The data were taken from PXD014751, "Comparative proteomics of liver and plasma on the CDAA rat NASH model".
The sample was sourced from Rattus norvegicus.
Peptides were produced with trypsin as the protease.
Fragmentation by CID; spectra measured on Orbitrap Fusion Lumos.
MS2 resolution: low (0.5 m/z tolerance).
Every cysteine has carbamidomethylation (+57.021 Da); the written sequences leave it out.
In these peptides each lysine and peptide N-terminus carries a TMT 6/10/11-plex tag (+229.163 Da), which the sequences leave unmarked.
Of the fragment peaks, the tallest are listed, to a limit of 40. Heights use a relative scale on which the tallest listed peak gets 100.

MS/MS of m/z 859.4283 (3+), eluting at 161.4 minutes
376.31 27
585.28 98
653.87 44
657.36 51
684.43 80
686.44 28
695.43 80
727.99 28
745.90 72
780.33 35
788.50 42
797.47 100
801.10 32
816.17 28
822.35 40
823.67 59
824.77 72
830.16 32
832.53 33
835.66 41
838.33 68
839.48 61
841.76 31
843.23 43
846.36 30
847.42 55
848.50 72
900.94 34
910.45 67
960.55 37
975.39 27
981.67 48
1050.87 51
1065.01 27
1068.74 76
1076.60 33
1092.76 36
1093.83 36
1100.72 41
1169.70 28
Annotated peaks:
585.28: y4
684.43: y5 +V
797.47: y6 +I
910.45: y7 +I
981.67: y8 +A
1068.74: y9 +S
1169.70: y10 +T
686.44: y12^2 +TT
960.55: y17^2
657.36: b4
788.50: b5 +M
1076.60: b8 +AGC
653.87: b10^2 +ET
1065.01: b18^2
Match: QIADMAGCETTTSAIIVHCLR, probability 99%
Mods: only the fixed ones | Chemical formula: C104[13C]4H183N30[15N]O35S3 | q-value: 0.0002 | Protein: Liver carboxylesterase 1F (Ces1f, Q64573) | Location: 266-286 | Observed mass: 2575.263 Da | Residues the ladder does not order: Q1-D4, A6-C8, C19-R21